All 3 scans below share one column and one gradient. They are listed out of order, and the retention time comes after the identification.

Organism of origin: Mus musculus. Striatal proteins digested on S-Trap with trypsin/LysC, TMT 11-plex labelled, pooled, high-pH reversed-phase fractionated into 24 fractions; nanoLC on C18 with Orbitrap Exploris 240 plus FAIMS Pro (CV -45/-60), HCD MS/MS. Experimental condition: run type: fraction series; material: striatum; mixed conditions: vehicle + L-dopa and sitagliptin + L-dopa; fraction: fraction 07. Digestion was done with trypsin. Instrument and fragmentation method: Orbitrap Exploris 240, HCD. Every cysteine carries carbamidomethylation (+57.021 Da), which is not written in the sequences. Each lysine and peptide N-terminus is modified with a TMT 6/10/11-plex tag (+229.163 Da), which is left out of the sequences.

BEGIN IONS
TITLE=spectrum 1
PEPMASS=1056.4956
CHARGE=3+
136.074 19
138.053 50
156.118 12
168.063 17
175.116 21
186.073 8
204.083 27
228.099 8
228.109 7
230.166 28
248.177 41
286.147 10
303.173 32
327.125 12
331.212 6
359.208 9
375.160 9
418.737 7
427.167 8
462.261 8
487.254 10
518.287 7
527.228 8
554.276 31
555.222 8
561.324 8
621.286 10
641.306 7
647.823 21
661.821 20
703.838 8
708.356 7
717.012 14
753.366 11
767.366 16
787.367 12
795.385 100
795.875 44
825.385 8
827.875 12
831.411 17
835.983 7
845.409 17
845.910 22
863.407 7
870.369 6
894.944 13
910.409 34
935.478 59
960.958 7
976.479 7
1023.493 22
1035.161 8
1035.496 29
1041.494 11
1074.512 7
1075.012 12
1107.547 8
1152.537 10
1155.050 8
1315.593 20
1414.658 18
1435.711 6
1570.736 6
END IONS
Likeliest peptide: EVSRYQDTNM(+15.99)QGVVYELN(+0.98)SYIEQR
Estimated probability: 99%
Fragment matches: 136.074 is immonium Y, 175.116 is y1, 230.166 is intact tag, 286.147 is y2-NH3, 303.173 is y2, 331.212 is a1, 359.208 is b1, 554.276 is b7++, 661.821 is b9++, 708.356 is y5, 795.385 is y6, 827.875 is b12++, 910.409 is y7, 1023.493 is y8, 1035.161 is precursor-CH4SO+++, 1107.547 is b7, 1152.537 is y9, 1315.593 is y10, 1414.658 is y11, 1570.736 is y13
tR = 63.3 min

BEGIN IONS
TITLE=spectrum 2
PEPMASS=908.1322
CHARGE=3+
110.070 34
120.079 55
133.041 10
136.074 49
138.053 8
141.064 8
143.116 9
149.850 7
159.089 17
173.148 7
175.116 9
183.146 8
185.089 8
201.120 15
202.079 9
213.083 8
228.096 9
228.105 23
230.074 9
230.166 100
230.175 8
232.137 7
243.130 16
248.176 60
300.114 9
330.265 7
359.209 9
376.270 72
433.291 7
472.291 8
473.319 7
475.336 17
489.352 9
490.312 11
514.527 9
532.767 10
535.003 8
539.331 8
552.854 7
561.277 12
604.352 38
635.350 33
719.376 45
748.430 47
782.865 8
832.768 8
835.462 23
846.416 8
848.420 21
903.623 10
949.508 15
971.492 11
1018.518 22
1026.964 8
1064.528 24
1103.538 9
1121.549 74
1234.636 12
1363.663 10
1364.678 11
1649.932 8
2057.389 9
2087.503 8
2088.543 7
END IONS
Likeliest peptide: ELYLSNN(+0.98)GIEVIEGLEN(+0.98)NNK
Estimated probability: 98%
Fragment matches: 136.074 is immonium Y, 201.120 is internal LS, 202.079 is internal SN, 230.074 is internal NN(+0.98), 230.166 is intact tag, 243.130 is internal IE, 359.209 is b1, 376.270 is y1, 472.291 is b2, 490.312 is y2, 604.352 is y3, 635.350 is b3, 719.376 is y4, 748.430 is b4, 835.462 is b5, 848.420 is y5, 949.508 is b6, 1018.518 is y7, 1064.528 is b7, 1103.538 is b8-H2O, 1121.549 is b8, 1234.636 is b9, 1363.663 is b10, 1364.678 is b10 iso1
tR = 105.2 min

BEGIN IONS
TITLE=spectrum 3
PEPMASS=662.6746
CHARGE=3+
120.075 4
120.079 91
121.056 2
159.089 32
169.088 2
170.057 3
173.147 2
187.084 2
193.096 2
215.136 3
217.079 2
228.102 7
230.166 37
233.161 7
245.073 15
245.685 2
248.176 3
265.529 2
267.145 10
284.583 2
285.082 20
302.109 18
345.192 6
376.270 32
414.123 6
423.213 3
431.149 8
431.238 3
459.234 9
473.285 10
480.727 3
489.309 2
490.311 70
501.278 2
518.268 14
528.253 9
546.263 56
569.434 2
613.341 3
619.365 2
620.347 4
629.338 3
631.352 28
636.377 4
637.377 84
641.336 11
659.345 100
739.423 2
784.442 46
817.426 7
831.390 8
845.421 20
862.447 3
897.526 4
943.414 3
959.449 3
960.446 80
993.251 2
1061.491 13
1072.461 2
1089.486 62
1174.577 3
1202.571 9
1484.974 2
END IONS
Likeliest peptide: N(+0.98)NSIWDELFFNK
Estimated probability: 95%
Fragment matches: 120.079 is immonium F, 159.089 is immonium W, 217.079 is internal DE-CO, 230.166 is intact tag, 245.073 is internal DE, 302.109 is internal WD, 345.192 is b1, 376.270 is y1, 431.149 is internal WDE, 431.238 is a2, 459.234 is b2, 473.285 is y2-NH3, 490.311 is y2, 518.268 is a3, 528.253 is b3-H2O, 546.263 is b3, 619.365 is y3-H2O, 620.347 is y3-NH3, 631.352 is a4, 637.377 is y3, 641.336 is b4-H2O, 659.345 is b4, 784.442 is y4, 817.426 is a5, 845.421 is b5, 897.526 is y5, 943.414 is b6-NH3, 960.446 is b6, 1061.491 is a7, 1072.461 is b7-NH3, 1089.486 is b7, 1174.577 is a8, 1202.571 is b8
tR = 114.2 min